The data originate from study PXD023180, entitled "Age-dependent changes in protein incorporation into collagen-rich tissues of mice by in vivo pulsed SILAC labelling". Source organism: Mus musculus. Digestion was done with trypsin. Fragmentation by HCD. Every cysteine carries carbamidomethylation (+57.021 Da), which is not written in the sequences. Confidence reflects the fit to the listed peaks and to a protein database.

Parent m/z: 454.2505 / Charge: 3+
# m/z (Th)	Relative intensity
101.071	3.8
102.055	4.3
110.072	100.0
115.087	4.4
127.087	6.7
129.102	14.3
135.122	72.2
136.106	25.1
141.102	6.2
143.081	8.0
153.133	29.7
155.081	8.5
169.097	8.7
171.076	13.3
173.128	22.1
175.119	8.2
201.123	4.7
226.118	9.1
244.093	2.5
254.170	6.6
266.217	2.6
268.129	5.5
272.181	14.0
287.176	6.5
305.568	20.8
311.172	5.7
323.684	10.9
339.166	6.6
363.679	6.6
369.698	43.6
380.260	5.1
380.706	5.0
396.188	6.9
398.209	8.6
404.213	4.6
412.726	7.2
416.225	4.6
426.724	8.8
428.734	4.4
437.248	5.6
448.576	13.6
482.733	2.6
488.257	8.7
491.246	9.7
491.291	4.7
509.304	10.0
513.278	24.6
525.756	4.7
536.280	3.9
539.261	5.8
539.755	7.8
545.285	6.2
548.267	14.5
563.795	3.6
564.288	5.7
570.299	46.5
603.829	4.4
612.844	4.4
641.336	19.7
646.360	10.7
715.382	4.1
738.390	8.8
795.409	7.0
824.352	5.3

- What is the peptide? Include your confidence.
  HK[+6.0201]TDLNHENLK[+6.0201]
Probability correct: 99%

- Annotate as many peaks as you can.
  {"Imm-E": 102.055, "Imm-H": 110.072, "y(1)-H2O": 135.122, "y(1)-NH3": 136.106, "y(1)": 153.133, "int EN": 244.093, "b(2)-H2O": 254.170, "y(2)": 266.217, "b(2)": 272.181, "y(5)(2+)": 323.684, "y(3)": 380.260, "y(6)(2+)": 380.706, "b(7)(2+)": 426.724, "y(7)-NH3(2+)": 428.734, "y(7)(2+)": 437.248, "parent-NH3(3+)": 448.576, "b(8)-NH3(2+)": 482.733, "b(4)": 488.257, "b(8)(2+)": 491.246, "y(4)-H2O": 491.291, "y(4)": 509.304, "y(9)-H2O(2+)": 536.280, "b(9)-H2O(2+)": 539.261, "b(9)-NH3(2+)": 539.755, "y(9)(2+)": 545.285, "b(9)(2+)": 548.267, "y(10)-NH3(2+)": 603.829, "y(5)": 646.360, "b(6)": 715.382}

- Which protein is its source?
  Creatine kinase M-type (Ckm, P07310), residues 106 to 116.

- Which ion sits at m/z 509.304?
  m/z 509.304 is identified as y(4), representing the last 4 residues (ENLK), charge 1+.